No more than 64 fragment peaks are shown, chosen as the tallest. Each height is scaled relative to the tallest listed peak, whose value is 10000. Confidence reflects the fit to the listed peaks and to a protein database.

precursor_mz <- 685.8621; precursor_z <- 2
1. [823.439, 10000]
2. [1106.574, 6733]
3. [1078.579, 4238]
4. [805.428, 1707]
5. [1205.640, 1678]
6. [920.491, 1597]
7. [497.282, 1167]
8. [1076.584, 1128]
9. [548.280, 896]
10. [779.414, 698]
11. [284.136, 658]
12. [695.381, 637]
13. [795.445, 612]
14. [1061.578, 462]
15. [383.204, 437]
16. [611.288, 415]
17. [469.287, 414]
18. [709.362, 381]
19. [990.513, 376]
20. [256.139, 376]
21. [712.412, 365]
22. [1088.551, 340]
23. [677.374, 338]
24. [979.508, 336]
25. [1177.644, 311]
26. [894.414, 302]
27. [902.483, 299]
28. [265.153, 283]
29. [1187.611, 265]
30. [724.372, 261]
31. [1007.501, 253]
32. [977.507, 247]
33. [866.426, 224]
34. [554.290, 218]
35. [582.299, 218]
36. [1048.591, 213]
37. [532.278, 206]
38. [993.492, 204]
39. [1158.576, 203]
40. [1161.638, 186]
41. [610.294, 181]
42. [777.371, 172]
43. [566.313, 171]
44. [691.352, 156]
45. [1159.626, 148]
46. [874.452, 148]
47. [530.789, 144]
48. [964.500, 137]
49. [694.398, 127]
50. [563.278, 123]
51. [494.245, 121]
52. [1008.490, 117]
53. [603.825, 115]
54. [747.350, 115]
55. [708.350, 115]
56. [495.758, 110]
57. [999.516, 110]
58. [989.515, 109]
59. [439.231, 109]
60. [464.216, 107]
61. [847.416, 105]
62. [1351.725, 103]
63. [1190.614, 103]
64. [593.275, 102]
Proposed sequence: VIFHPTQPWVF
Probability: 99%
Modified residues: none
Chemical formula: C70H95N15O14
Matched intensity: 79%
Bond coverage: 8 of 10
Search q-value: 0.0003
Residues whose order the peaks leave open: V1-I2, F3-H4
Assigned peaks:
265.153: y2+
548.280: y4+
777.371: y6+
874.452: y7+
1158.576: y9+
497.282: b4+
695.381: b6+
823.439: b7+
920.491: b8+
1106.574: b9+
1205.640: b10+
993.492: y8-H2O+
805.428: b7-H2O+
902.483: b8-H2O+
1088.551: b9-H2O+
1187.611: b10-H2O+
469.287: a4+
795.445: a7+
1078.579: a9+
1177.644: a10+
256.139: int PW-CO
284.136: int PW
383.204: int PWV
464.216: int HPTQ
610.294: int PTQPW
709.362: int PTQPWV

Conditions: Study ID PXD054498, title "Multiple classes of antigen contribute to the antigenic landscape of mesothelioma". The specimen is from Homo sapiens. Data were acquired on peptides that had not been treated with a protease. Instrument for these spectra: Bruker Daltonics timsTOF series.